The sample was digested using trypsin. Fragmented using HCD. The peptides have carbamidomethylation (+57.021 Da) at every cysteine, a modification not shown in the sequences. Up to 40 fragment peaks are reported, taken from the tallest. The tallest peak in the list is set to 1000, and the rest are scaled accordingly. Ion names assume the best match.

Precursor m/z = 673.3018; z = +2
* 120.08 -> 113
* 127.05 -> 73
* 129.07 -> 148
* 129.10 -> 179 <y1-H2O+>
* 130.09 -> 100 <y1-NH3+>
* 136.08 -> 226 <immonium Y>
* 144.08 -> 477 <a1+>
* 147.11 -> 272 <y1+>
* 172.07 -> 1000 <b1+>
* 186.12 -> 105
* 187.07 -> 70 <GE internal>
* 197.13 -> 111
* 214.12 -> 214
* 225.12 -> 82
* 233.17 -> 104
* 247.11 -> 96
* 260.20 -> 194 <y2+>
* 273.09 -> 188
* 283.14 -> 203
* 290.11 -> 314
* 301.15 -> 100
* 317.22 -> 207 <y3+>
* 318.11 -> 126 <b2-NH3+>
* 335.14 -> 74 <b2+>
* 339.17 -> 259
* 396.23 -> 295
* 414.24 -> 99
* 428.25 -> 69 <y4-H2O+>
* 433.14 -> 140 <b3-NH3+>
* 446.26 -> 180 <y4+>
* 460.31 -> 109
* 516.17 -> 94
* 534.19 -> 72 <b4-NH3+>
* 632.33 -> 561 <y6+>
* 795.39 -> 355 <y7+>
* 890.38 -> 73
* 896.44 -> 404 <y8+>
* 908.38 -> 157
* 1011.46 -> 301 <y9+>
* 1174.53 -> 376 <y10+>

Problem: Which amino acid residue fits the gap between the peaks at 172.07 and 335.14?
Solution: For a gap of 163.07, the match is tyrosine (Y), with residue mass 163.06.

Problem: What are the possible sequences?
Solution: (+43.01)-QYDTYGEEGLK - 99%

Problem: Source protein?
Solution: DnaJ homolog subfamily B member 11 (DNAJB11, Q9UBS4), residues 85 to 95.

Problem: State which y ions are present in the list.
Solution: y1, y2, y3, y4, y6, y7, y8, y9 and y10.

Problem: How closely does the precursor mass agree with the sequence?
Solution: With a calculated m/z of 673.2990, the error comes to +4.2 ppm.